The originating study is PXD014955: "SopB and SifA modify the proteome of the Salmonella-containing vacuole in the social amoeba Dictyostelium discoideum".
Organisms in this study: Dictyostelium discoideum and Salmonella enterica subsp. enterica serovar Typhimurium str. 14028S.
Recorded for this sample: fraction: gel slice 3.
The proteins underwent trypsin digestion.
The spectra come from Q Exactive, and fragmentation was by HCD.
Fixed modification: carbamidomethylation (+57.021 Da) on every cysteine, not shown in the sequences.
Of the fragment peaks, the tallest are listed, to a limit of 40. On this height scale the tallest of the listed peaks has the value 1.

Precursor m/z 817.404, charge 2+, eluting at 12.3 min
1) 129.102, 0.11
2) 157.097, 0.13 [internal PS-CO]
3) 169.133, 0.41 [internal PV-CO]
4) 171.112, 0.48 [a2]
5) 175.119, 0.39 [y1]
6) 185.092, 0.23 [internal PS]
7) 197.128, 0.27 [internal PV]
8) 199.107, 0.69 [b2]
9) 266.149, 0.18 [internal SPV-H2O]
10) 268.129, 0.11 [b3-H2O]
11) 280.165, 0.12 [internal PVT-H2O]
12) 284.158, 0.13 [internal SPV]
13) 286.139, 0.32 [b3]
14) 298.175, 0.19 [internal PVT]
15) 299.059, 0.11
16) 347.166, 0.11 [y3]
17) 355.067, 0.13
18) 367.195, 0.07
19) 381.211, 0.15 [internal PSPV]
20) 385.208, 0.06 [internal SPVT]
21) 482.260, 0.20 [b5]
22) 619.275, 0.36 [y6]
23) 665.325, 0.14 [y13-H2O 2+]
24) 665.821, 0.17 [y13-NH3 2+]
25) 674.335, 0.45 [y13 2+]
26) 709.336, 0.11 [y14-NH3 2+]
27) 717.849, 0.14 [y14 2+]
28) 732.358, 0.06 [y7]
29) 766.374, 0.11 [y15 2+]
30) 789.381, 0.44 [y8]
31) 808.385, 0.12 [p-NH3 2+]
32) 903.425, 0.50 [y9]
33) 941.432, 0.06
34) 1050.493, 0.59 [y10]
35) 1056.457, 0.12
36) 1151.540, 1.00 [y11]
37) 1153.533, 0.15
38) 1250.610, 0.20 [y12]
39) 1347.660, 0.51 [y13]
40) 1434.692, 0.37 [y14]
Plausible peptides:
* TPSPVTFNGINSAGDR via the M+1 peak 99%
Modified residues: none
Formula: C69H109N21O25
Theoretical neutral mass: 1631.7903 Da
Backbone bonds with an ion: 12 of 15
Protein match: Pectin lyase-like family protein (DDB_G0278313, Q54YC0)
Position in protein: 107-122
Taxon: Dictyostelium discoideum
Order not fixed by the main ion series: N11-A13, G14-D15